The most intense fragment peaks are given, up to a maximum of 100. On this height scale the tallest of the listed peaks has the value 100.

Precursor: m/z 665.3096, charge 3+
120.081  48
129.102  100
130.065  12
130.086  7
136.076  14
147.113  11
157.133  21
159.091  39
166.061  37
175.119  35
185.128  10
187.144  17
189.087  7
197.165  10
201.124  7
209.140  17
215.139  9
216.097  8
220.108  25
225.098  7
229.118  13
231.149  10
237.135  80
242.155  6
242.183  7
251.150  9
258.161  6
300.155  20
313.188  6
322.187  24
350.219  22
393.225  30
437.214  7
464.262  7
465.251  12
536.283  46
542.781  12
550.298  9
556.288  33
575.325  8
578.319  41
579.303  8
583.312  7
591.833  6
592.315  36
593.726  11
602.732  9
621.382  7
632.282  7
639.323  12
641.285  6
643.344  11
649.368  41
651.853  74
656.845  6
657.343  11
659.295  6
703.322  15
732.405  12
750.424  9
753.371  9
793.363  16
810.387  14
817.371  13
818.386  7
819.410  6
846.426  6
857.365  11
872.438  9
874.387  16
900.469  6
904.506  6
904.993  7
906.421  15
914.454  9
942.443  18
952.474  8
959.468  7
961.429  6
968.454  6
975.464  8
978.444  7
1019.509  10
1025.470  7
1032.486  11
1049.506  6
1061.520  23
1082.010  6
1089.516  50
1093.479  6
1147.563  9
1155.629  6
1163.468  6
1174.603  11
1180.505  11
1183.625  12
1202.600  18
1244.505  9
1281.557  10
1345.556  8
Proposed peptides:
  VHLDAITSDN[-17.0265]AGNM[+15.9949]YAFR: 75%
Precursor neutral mass: 1992.907 Da
Fragment matches: 120.081: imm. F, 136.076: imm. Y, 175.119: y1, 209.140: a2, 237.135: b2, 300.155: internal LDA, 322.187: y2, 350.219: b3, 393.225: y3, 437.214: internal HLDA, 465.251: b4, 536.283: b5, 556.288: y4, 632.282: y17^3, 639.323: y5-CH4SO, 649.368: b6, 703.322: y5, 732.405: b7-H2O, 753.371: y6-CH4SO, 810.387: y7-CH4SO, 817.371: y6, 857.365: y7-NH3, 874.387: y7, 952.474: b9, 978.444: y9-CH4SO, 1180.505: y11-CH4SO, 1244.505: y11, 1281.557: y12-CH4SO, 1345.556: y12

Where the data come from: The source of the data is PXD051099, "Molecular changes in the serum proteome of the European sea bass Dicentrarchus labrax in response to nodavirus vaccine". Material from Dicentrarchus labrax was analysed. Recorded for this sample: material: blood serum. The peptides come from proteins digested with trypsin. Tandem mass spectra were obtained on Orbitrap Exploris 480.